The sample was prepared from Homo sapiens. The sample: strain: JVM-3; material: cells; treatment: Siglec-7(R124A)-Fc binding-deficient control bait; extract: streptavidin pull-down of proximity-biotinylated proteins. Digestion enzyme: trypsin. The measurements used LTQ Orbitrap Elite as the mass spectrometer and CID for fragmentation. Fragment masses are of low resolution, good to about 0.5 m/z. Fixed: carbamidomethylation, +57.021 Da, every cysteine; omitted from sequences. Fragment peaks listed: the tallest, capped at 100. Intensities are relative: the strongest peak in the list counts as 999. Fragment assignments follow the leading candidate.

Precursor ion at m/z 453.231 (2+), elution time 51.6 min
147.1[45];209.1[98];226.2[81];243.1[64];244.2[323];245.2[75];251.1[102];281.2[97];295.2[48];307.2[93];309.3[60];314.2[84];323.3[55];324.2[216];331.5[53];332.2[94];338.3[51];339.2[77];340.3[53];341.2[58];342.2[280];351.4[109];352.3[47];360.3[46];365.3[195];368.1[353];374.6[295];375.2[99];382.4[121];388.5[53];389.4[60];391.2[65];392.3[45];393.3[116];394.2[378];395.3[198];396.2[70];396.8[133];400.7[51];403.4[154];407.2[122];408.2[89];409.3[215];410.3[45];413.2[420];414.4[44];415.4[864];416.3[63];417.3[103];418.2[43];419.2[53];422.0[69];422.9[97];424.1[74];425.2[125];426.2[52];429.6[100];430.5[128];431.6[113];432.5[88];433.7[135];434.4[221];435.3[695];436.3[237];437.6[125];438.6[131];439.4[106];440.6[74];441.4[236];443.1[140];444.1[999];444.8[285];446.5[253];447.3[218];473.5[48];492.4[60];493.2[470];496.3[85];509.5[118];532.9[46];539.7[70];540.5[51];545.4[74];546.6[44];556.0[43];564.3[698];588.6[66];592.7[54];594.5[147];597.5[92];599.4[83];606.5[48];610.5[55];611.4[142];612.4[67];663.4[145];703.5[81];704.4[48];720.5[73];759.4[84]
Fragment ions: 147.1 (y1) | 243.1 (b2) | 307.2 (y2) | 314.2 (a3) | 324.2 (b3-H2O) | 332.2 (y5^2) | 342.2 (b3) | 413.2 (b4) | 414.4 (b4 iso1) | 444.1 (prec-H2O^2) | 493.2 (y3) | 564.3 (y4) | 599.4 (b5) | 663.4 (y5) | 759.4 (b6)
Top candidate: [+27.9949]-ITVAWCK (60%); alternatively IT[+27.9949]VAWCK (30%)
Localization is not certain.
From protein: DNA topoisomerase 1 (TOP1, P11387); Neutral mass: 904.447 Da